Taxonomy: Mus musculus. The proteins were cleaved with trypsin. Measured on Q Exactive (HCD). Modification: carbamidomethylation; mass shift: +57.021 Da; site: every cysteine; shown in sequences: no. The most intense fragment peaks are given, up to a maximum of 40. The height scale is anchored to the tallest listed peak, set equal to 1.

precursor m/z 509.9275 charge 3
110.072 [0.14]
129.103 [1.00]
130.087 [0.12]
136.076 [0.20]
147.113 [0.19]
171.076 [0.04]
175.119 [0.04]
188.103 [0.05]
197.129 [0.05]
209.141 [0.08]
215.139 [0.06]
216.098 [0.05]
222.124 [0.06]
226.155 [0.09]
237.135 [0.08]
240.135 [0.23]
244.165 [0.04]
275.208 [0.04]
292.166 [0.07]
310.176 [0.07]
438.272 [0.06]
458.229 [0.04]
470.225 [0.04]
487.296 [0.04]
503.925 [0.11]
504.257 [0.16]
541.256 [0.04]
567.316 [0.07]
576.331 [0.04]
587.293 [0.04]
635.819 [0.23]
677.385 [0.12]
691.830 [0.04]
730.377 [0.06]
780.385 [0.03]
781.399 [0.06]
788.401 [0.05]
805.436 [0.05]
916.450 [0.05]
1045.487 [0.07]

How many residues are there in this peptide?
It has 12 residues.

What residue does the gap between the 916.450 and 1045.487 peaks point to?
The two peaks differ by 129.037; this matches glutamate (E), residue mass 129.043.

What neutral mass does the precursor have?
Mass (neutral) 1526.761 Da, computed as (m/z − 1.00728) × 3.

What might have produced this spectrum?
{"EKPKEDAYEYKK": "99%"}

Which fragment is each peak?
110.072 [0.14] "unknown"
129.103 [1.00] "y(1)-H2O"
130.087 [0.12] "y(1)-NH3"
136.076 [0.20] "immonium Y"
147.113 [0.19] "y(1)"
171.076 [0.04] "unknown"
175.119 [0.04] "unknown"
188.103 [0.05] "unknown"
197.129 [0.05] "unknown"
209.141 [0.08] "unknown"
215.139 [0.06] "unknown"
216.098 [0.05] "unknown"
222.124 [0.06] "unknown"
226.155 [0.09] "int(KP)"
237.135 [0.08] "unknown"
240.135 [0.23] "b(2)-H2O"
244.165 [0.04] "unknown"
275.208 [0.04] "y(2)"
292.166 [0.07] "int(YK)"
310.176 [0.07] "unknown"
438.272 [0.06] "y(3)"
458.229 [0.04] "unknown"
470.225 [0.04] "int(PKED)"
487.296 [0.04] "unknown"
503.925 [0.11] "precursor-H2O+++"
504.257 [0.16] "precursor-NH3+++"
541.256 [0.04] "unknown"
567.316 [0.07] "y(4)"
576.331 [0.04] "unknown"
587.293 [0.04] "y(9)++"
635.819 [0.23] "y(10)++"
677.385 [0.12] "unknown"
691.830 [0.04] "unknown"
730.377 [0.06] "y(5)"
780.385 [0.03] "b(7)-H2O"
781.399 [0.06] "unknown"
788.401 [0.05] "unknown"
805.436 [0.05] "unknown"
916.450 [0.05] "y(7)"
1045.487 [0.07] "y(8)"

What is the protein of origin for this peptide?
U3 small nucleolar ribonucleoprotein protein MPP10 (Mphosph10, Q810V0), residues 446 to 457.

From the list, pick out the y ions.
y1, y2, y3, y4, y5, y7, y8, y9 and y10.

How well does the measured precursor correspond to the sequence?
With a calculated m/z of 509.9278, the error comes to -0.7 ppm.